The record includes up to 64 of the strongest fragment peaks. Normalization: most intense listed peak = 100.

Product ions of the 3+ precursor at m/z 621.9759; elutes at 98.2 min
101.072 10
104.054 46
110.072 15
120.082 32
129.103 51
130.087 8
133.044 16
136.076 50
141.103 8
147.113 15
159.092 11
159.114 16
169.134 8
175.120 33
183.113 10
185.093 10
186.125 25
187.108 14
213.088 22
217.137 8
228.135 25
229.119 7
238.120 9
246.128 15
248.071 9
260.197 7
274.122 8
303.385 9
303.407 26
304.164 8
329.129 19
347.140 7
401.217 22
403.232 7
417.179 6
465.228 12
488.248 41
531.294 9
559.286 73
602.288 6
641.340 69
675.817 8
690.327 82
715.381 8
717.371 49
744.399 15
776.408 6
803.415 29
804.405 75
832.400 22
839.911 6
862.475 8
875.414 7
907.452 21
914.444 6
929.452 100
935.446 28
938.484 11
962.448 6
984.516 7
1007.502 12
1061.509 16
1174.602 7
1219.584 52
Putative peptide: VSC[Carbamidomethyl]LGKPDGFLMASPER - 99%
PTMs: carbamidomethylation on C3; Backbone bonds with an ion: 12 of 16; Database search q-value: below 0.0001; Protein's organism: Drosophila melanogaster
Ions assigned: 104.054 is imm M, 120.082 is imm F, 133.044 is imm C(cam), 159.114 is a(2), 175.120 is y(1), 187.108 is b(2), 304.164 is y(2), 329.129 is b(3)-H2O, 347.140 is b(3), 401.217 is y(3), 417.179 is int. PDGF, 488.248 is y(4), 559.286 is y(5), 690.327 is y(6), 803.415 is y(7), 914.444 is b(9), 1007.502 is y(9), 1061.509 is b(10), 1174.602 is b(11), 1219.584 is y(11)

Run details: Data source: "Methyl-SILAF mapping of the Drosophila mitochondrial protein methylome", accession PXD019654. Sample source (organism): Drosophila melanogaster. Digested with trypsin. Fragmentation was carried out by HCD.